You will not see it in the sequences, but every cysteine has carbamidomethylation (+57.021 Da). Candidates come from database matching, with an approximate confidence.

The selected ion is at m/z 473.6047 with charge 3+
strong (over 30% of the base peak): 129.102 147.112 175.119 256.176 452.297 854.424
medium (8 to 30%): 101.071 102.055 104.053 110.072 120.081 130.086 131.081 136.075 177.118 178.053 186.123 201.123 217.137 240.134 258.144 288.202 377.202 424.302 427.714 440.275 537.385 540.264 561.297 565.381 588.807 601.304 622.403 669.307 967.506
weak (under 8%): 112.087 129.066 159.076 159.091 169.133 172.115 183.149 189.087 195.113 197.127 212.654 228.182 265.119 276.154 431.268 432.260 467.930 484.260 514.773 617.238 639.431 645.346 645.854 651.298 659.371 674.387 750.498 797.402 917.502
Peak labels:
m/z 147.112: y1
m/z 276.154: y2
m/z 377.202: y3
m/z 540.264: y4
m/z 669.307: y5
m/z 797.402: y6
m/z 854.424: y7
m/z 427.714: y7^2+
m/z 967.506: y8
m/z 484.260: y8^2+
m/z 256.176: b2
m/z 177.118: b3^2+
m/z 452.297: b4
m/z 565.381: b5
m/z 622.403: b6
m/z 750.498: b7
m/z 440.275: b8^2+
m/z 129.102: y1-H2O
m/z 130.086: y1-NH3
m/z 258.144: y2-H2O
m/z 651.298: y5-H2O
m/z 120.081: b2-NH3^2+
m/z 431.268: b8-H2O^2+
m/z 228.182: a2
m/z 424.302: a4
m/z 537.385: a5
m/z 467.930: p-NH3^3+
m/z 169.133: int(VP-CO)
m/z 186.123: int(GK)
m/z 197.127: int(VP)
m/z 265.119: int(YT)
m/z 102.055: immonium E
m/z 112.087: immonium R-NH3
m/z 136.075: immonium Y
Candidate peptides:
1. RVPVLGKEYTEK - 0.99
Modifications: none | Chemical formula: C64H107N17O19 | Calculated mass: 1417.7929 Da | Error: -0.5 ppm | Backbone bonds with an ion: 10 of 11 | Precursor neutral mass: 1417.792 Da | Stretches of unproven order: R1-V2

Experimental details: This sample is of Homo sapiens origin. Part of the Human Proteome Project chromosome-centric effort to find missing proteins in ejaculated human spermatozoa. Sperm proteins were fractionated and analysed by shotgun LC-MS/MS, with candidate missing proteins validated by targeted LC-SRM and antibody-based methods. Proteolysis was carried out with trypsin. The peptide ions were fragmented by HCD.